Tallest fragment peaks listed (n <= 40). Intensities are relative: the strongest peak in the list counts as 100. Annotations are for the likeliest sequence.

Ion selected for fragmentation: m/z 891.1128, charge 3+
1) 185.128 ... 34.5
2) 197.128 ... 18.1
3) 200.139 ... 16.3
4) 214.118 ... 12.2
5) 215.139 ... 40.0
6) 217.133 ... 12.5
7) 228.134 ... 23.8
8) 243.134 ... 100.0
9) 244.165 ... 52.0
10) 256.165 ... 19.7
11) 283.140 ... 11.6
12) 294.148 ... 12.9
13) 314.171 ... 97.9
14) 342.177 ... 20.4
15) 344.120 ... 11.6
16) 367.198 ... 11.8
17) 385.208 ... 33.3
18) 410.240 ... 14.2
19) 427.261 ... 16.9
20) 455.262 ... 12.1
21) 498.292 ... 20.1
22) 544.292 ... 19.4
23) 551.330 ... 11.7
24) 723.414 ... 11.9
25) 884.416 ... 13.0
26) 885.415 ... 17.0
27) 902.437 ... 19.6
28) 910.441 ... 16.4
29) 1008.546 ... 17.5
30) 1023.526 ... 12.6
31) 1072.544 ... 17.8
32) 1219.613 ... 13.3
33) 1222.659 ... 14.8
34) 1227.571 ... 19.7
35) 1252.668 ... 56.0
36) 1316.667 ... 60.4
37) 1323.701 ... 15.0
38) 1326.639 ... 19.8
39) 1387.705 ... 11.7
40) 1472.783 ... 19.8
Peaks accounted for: 294.148 (y2); 544.292 (y4); 902.437 (y8); 1072.544 (y10); 1219.613 (y11); 1316.667 (y12); 1387.705 (y13); 243.134 (b2); 314.171 (b3); 498.292 (b5); 551.330 (y5-64); 723.414 (y7-64); 385.208 (y7-18^2); 885.415 (y8-17); 1008.546 (y10-64); 1252.668 (y12-64); 1323.701 (y13-64); 215.139 (a2); 185.128 (internal AI); 256.165 (internal AIA); 344.120 (internal NND)
Top hit: LEAIAISGWNNDAPFGIDTAAHLM(ox)K - probable
Modified residues: oxidation on M24
Chemical formula: C119H183N31O37S
Calculated mass: 2670.3112 Da
Precursor mass error: +2.0 ppm
Intensity explained: 65%
Bonds covered: 10 of 24
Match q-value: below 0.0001
Species: Chlorobaculum tepidum
Precursor neutral mass: 2670.317 Da
Residues whose order the peaks leave open: L1-E2, I4-A5, I6-D12, G16-I17, D18-A21, H22-L23, M24-K25
Likely interfering peptide: AGVNIVNDISGFSFDPK, charge 2, m/z 890.45; its peaks: 228.134 (b3); 244.165 (y2); 342.177 (b4); 455.262 (b5); 884.416 (y8)

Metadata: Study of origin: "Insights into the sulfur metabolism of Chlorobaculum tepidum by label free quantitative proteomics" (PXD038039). Source species: Chlorobaculum tepidum TLS. Conditions of this sample: material: whole cell lysate; time: 20 hours post incubation. Protease: trypsin. These are HCD spectra.